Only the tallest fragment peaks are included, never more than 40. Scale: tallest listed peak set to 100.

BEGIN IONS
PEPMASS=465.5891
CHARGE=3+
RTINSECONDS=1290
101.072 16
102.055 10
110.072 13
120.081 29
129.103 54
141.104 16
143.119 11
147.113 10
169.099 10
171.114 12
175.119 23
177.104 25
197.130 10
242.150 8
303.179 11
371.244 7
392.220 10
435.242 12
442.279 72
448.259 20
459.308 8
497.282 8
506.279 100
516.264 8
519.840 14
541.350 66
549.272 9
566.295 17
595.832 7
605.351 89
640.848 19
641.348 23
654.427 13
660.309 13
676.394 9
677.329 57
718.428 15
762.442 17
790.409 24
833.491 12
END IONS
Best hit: GFKSEQIVAM(ox)LR, 99%
Calculated monoisotopic mass: 1393.7388 Da | Error: +4.8 ppm | Bonds covered: 7 of 11 | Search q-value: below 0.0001 | From protein: Dihydroprymidine dehydrogenase domain II, 4Fe-4S cluster (DEACI_4127, A0A8S0WRH5) | Observed mass: 1393.745 Da | Residues whose order the peaks leave open: G1-F2, K3-E5, M10-L11
Explained peaks: 101.072 (imm(Q)), 102.055 (imm(E)), 120.081 (imm(F)), 143.119 (int. VA-28), 171.114 (int. VA), 175.119 (y1), 177.104 (a2), 242.150 (int. QI), 303.179 (y5(2+)), 371.244 (y3-64), 435.242 (y3), 442.279 (y4-64), 506.279 (y4), 541.350 (y5-64), 549.272 (b5), 595.832 (y10(2+)), 605.351 (y5), 660.309 (b6-17), 677.329 (b6), 718.428 (y6), 790.409 (b7)

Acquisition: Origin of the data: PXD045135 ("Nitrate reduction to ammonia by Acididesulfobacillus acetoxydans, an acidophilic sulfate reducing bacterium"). organism=Acididesulfobacillus acetoxydans. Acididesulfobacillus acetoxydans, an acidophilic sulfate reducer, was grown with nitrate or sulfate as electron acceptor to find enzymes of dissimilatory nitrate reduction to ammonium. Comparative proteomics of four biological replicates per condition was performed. Recorded for this sample: strain: DSM 29876; material: cells; medium: anoxic basal medium with glycerol and yeast extract; time: mid-exponential phase; treatment: sulfate as electron acceptor (20 mM sulfate). Protease used: trypsin. The spectra come from Orbitrap Exploris 480, and fragmentation was by HCD.